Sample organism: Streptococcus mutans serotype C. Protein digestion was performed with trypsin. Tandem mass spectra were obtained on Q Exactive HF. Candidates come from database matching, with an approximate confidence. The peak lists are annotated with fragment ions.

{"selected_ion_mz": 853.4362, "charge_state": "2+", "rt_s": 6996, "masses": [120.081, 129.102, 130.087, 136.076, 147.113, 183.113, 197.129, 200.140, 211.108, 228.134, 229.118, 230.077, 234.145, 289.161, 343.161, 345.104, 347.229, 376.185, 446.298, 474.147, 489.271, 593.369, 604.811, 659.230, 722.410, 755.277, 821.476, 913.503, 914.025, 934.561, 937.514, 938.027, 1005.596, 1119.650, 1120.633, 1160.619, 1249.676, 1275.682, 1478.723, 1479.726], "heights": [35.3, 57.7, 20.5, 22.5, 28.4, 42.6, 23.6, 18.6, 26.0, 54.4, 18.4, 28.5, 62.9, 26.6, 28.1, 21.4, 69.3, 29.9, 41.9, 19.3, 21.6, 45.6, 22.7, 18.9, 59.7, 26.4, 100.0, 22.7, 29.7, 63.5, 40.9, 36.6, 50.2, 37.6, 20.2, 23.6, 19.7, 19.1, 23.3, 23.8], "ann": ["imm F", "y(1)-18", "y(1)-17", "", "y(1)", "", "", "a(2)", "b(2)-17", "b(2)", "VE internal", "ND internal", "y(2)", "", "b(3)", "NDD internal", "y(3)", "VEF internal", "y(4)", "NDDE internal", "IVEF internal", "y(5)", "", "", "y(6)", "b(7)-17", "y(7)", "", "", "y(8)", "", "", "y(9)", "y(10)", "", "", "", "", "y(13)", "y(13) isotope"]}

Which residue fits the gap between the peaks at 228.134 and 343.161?
It works out to 115.027, which fits aspartate (D) (residue mass 115.027).

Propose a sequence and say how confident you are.
LNDDENAIVEFVLSK
P(correct): 0.99

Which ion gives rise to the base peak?
m/z 821.476 = y(7); the last 7 residues (VEFVLSK), charge 1+.

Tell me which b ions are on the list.
b2 and b3.